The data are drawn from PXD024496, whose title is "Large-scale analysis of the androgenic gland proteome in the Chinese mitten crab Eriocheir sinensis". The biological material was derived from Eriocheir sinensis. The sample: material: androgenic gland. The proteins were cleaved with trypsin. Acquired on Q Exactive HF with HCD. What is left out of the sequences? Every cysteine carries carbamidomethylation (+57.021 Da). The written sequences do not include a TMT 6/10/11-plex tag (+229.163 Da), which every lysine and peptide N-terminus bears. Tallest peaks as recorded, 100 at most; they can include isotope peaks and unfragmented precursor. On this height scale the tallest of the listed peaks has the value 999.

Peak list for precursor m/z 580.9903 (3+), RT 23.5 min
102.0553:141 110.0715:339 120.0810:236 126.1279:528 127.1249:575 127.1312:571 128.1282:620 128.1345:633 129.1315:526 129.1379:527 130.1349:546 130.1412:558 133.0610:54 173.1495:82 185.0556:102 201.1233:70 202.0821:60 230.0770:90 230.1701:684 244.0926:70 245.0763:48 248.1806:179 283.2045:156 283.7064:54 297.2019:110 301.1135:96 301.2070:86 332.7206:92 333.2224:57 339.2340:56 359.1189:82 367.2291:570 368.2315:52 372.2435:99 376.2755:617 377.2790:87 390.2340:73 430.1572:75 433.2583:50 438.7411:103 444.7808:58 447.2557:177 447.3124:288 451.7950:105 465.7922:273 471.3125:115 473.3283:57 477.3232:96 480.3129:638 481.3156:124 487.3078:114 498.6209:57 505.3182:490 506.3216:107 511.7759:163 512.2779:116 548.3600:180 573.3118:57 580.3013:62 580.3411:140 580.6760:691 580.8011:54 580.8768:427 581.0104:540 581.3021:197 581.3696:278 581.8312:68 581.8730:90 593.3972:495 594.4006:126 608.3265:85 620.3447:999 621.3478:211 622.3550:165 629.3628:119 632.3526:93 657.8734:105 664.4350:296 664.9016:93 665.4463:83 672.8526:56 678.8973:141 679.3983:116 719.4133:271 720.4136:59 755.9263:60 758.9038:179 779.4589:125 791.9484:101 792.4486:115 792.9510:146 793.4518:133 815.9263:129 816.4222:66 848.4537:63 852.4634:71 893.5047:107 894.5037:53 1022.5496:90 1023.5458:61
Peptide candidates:
- HIIAN(+0.98)NEVDEK - 0.98
Calculated monoisotopic mass: 1739.9460 Da | Mass error: +1.8 ppm | Bond coverage: 10 of 10 | From protein: Histone H1 (A0A0K0Q063) | Residues: 52-62 | Measured neutral mass: 1739.949 Da | Order taken from the database: none
Marked peaks:
102.0553  imm. E
110.0715  imm. H
126.1279  tag reporter
127.1249  tag reporter
127.1312  tag reporter
128.1282  tag reporter
128.1345  tag reporter
129.1315  tag reporter
129.1379  tag reporter
130.1349  tag reporter
130.1412  tag reporter
202.0821  int N(+0.98)N-28
230.0770  int N(+0.98)N
230.1701  cleaved tag
244.0926  int NE
245.0763  int DE
297.2019  b3^2
301.1135  int AN(+0.98)N
332.7206  b4^2
333.2224  b4^2 13C
339.2340  a1
359.1189  int N(+0.98)NE
367.2291  b1
368.2315  b1 13C
376.2755  y1
377.2790  y1 13C
390.2340  b5^2
430.1572  int AN(+0.98)NE
438.7411  b6-17^2
447.2557  b6^2
480.3129  b2
481.3156  b2 13C
487.3078  y2-18
505.3182  y2
506.3216  y2 13C
511.7759  b7^2
512.2779  b7^2 13C
593.3972  b3
594.4006  b3 13C
620.3447  y3
621.3478  y3 13C
622.3550  y3 13C2
664.4350  b4
719.4133  y4
720.4136  y4 13C
779.4589  b5
848.4537  y5
893.5047  b6
894.5037  b6 13C
1022.5496  b7
1023.5458  b7 13C